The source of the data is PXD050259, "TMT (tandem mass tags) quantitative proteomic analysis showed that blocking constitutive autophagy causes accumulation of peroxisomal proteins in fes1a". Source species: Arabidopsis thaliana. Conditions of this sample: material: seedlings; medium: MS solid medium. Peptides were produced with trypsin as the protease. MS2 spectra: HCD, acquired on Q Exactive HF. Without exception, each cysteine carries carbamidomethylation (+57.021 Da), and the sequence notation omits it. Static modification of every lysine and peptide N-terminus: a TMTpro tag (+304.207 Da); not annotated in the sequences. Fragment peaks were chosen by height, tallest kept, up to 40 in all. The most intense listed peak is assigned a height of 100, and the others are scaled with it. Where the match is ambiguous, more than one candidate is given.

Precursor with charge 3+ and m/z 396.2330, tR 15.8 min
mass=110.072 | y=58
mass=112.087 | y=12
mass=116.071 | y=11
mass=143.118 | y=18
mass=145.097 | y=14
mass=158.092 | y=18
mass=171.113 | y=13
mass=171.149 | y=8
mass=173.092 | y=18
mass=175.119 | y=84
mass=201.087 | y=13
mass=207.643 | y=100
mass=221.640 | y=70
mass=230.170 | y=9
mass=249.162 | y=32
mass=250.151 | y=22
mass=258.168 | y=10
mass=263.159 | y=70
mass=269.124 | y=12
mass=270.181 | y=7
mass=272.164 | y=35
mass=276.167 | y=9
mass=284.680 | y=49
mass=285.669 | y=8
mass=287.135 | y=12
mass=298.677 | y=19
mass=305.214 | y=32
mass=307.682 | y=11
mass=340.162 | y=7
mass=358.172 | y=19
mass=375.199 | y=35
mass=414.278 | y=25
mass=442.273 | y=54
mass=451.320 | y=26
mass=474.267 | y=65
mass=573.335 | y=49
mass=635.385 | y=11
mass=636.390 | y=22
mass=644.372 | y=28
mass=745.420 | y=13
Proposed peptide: HTAVVAER
ID confidence: very high, 99%
Mods: only the fixed ones | Molecular formula: C45[13C]7H88N14[15N]2O15 | Theoretical neutral mass: 1185.6791 Da | Share of listed intensity explained: 70% | Bonds covered: 6 of 7 | Measured neutral mass: 1185.677 Da | Stretches of unproven order: A6-E7
Peak assignments: imm H = 110.072 | imm R-NH3 = 112.087 | internal AV-CO = 143.118 | internal TA-CO = 145.097 | y1-NH3 = 158.092 | internal AV = 171.113 | internal TA = 173.092 | y1 = 175.119 | internal AE = 201.087 | b1++ = 221.640 | b2-H2O++ = 263.159 | internal AVV = 270.181 | b2++ = 272.164 | y2-NH3 = 287.135 | b3-H2O++ = 298.677 | intact tag = 305.214 | b3++ = 307.682 | y3-NH3 = 358.172 | y3 = 375.199 | a1 = 414.278 | b1 = 442.273 | y4 = 474.267 | y5 = 573.335 | y6 = 644.372 | y7 = 745.420